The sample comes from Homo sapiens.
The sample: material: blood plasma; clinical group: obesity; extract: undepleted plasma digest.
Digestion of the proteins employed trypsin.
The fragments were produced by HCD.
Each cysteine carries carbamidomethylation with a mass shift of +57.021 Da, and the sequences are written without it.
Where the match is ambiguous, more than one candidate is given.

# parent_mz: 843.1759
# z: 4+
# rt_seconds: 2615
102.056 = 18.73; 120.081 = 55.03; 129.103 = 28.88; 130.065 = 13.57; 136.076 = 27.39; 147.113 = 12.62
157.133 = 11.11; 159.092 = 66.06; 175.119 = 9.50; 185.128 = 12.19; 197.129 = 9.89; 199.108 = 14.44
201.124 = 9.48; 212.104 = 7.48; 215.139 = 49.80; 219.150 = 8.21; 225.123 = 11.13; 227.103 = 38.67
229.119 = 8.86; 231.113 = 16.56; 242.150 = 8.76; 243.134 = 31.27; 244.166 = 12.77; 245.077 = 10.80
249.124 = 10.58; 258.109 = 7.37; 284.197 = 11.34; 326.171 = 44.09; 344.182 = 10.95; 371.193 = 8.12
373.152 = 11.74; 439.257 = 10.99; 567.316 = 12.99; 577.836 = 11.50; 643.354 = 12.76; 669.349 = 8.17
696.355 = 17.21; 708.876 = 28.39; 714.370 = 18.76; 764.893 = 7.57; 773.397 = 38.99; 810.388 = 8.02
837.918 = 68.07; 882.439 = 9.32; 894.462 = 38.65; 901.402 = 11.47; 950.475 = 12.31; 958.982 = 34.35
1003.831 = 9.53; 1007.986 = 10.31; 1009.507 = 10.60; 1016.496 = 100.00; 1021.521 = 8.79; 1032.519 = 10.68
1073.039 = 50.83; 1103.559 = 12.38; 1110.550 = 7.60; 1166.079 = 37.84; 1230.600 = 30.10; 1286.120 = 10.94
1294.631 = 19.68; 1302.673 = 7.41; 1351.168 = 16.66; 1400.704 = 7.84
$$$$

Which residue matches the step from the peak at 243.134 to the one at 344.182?
Between the peaks lies a gap of 101.048, matching threonine (T), for which the residue mass is 101.048.

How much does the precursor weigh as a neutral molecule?
Subtract 1.00728 from the m/z and multiply the result by 4: 3368.674 Da.

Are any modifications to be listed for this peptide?
No, nothing to report.

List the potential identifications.
ELTPEVLQEWLDELEEMMLVVHMPRFR (0.99)

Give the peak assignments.
175.12 y_1; 577.84 y_9++; 643.35 y_10++; 708.88 y_11++; 773.40 y_12++; 837.92 y_13++; 894.46 y_14++; 958.98 y_15++; 1016.50 y_16++; 1073.04 y_17++; 1166.08 y_18++; 1230.60 y_19++; 1294.63 y_20++; 1351.17 y_21++; 1400.70 y_22++; 1009.51 y_24+++; 243.13 b_2; 344.18 b_3; 669.35 b_6; 950.48 y_15-NH3++; 1007.99 y_16-NH3++; 1286.12 y_20-NH3++; 225.12 b_2-H2O; 326.17 b_3-H2O; 1021.52 b_9-H2O; 102.06 a_1; 215.14 a_2; 199.11 internal TP; 201.12 internal EV-CO; 227.10 internal PE; 229.12 internal EV; 242.15 internal LQ; 245.08 internal DE; 258.11 internal QE; 371.19 internal LQE; 439.26 internal PEVL; 567.32 internal PEVLQ; 696.36 internal PEVLQE; 120.08 Imm-F; 159.09 Imm-W

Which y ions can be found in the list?
y1, y9, y10, y11, y12, y13, y14, y15, y16, y17, y18, y19, y20, y21, y22 and y24.